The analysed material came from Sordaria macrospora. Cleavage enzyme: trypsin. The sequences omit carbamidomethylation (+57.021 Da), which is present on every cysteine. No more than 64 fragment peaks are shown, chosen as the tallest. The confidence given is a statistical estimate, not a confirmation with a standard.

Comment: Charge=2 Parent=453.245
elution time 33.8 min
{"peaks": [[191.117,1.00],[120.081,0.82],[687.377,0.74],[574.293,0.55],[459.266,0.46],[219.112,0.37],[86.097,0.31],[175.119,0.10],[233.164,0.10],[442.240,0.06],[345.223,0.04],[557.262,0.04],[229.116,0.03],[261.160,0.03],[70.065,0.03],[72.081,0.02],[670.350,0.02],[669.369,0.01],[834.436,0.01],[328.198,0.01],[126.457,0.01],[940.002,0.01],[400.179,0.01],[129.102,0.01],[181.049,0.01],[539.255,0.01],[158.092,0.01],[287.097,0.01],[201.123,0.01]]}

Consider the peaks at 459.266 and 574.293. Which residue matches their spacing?
Here the gap is 115.027, a match for aspartate (D) with its residue mass of 115.027.

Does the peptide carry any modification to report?
No modification to report.

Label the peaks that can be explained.
175.119 (y1+), 345.223 (y3+), 459.266 (y4+), 574.293 (y5+), 687.377 (y6+), 219.112 (b2+), 158.092 (y1-NH3+), 328.198 (y3-NH3+), 442.240 (y4-NH3+), 557.262 (y5-NH3+), 669.369 (y6-H2O+), 670.350 (y6-NH3+), 191.117 (a2+), 201.123 (int. LD-CO), 229.116 (int. LD), 233.164 (int. FL-CO), 261.160 (int. FL), 287.097 (int. DNG), 400.179 (int. LDNG), 86.097 (imm. L/I), 120.081 (imm. F)

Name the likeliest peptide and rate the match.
{"AFLDNGIR": 0.99}

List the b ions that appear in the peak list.
b2.